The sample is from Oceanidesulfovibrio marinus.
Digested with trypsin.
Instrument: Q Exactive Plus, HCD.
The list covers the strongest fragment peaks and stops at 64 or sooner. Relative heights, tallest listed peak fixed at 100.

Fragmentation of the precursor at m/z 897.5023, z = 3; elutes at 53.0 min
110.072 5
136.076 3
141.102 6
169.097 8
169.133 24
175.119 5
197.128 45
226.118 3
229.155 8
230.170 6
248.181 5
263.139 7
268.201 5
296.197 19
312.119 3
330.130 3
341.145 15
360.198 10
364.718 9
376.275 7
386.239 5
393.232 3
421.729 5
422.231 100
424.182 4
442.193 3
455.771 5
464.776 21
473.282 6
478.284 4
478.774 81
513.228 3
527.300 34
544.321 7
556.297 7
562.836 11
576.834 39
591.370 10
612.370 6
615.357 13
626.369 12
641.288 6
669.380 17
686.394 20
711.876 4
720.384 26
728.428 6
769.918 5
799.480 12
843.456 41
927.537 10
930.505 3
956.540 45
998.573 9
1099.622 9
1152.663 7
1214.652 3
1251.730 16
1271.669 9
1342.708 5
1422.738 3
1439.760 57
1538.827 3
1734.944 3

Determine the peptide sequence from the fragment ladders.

Precursor at m/z 897.5023 and 3+, hence neutral mass 2689.485 Da.

y series, read from the C-terminus, beginning at water plus a proton (19.018):
y1 175.119: +156.101 = R
y3 360.198: +185.079 = a gap consistent with A + N, or G + Q
y4 473.282: +113.084 = L/I
y5 544.321: +71.039 = A
y6 615.357: +71.036 = A
y7 686.394: +71.037 = A
y8 799.480: +113.086 = L/I
y9 927.537: +128.057 = Q
y10 998.573: +71.036 = A
y11 1099.622: +101.049 = T
y12 1214.652: +115.030 = D
y13 1271.669: +57.017 = G
y14 1342.708: +71.039 = A
y15 1439.760: +97.052 = P
y16 1538.827: +99.067 = V
y18 1734.944: +196.117 = a gap consistent with P + V
Step from the last y ion to MH+: 955.55 = a gap, not read here

Stepping through the b ions from the N-terminus, beginning from a proton (1.007):
b2 478.284: +477.277 = a gap consistent with F + T, after taking off the terminal +229.16
b3 591.370: +113.086 = L/I
b4 728.428: +137.058 = H
b5 843.456: +115.028 = D
b6 956.540: +113.084 = L/I
b8 1152.663: +196.123 = a gap consistent with P + V
b9 1251.730: +99.067 = V

Sequence with mass gaps: <gap 477.277>LHDL<gap 196.123>VPAGDTAQLAAAL<gap 185.079>R. L is written for L/I.

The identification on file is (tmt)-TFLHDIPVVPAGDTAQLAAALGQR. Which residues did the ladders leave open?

477.277 = (tmt)-TF (calculated 477.279)
196.123 = PV (calculated 196.121)
185.079 = GQ (calculated 185.080)
The peptide's calculated mass is 2689.475 Da.

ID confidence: high, 99%
Peak annotations: 175.119 y1 | 360.198 y3 | 473.282 y4 | 544.321 y5 | 615.357 y6 | 686.394 y7 | 799.480 y8 | 927.537 y9 | 998.573 y10 | 1099.622 y11 | 1214.652 y12 | 1271.669 y13 | 1342.708 y14 | 1439.760 y15 | 720.384 y15(2+) | 1538.827 y16 | 769.918 y16(2+) | 1734.944 y18 | 478.284 b2 | 591.370 b3 | 728.428 b4 | 364.718 b4(2+) | 843.456 b5 | 422.231 b5(2+) | 956.540 b6 | 478.774 b6(2+) | 527.300 b7(2+) | 1152.663 b8 | 576.834 b8(2+) | 1251.730 b9 | 626.369 b9(2+) | 1422.738 y15-17 | 711.876 y15-17(2+) | 141.102 int. PA-28 | 169.097 int. PA | 169.133 int. PV-28 | 197.128 int. PV | 226.118 int. PAG | 296.197 int. PVV | 341.145 int. PAGD | 442.193 int. PAGDT | 513.228 int. PAGDTA | 110.072 H immonium | 230.170 cleaved tag